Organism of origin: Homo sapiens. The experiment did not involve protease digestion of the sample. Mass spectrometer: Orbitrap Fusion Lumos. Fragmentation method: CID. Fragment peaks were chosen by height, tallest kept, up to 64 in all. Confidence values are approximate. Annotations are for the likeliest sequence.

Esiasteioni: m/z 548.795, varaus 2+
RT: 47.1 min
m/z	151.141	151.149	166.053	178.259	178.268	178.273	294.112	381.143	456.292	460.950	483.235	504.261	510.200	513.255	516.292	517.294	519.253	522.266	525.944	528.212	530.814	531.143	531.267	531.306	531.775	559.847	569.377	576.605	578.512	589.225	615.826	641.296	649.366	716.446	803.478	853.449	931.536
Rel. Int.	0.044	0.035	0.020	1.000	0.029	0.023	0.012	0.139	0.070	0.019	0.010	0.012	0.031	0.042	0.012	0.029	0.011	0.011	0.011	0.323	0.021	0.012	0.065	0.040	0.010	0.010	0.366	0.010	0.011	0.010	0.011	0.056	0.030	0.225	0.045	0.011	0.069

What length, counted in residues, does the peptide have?
Number of residues: 9.

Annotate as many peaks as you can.
569.38 b5+ | 528.21 y4+ | 716.45 b6+ | 381.14 y3+ | 456.29 b4+ | 931.54 b8+ | 641.30 y5+ | 803.48 b7+ | 510.20 y4-H2O+ | 166.05 y1+ | 294.11 y2+ | 853.45 y7+

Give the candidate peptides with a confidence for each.
SRVLIFSQM[+15.9949]
Confidence: very strong, 99%
Could also be: none in contention

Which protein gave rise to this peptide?
SWI/SNF-related matrix-associated actin-dependent regulator of chromatin subfamily A member 5 (SMARCA5, O60264), residues 500 to 508 (other genes whose proteins hold it: 1).

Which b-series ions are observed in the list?
b4, b5, b6, b7 and b8.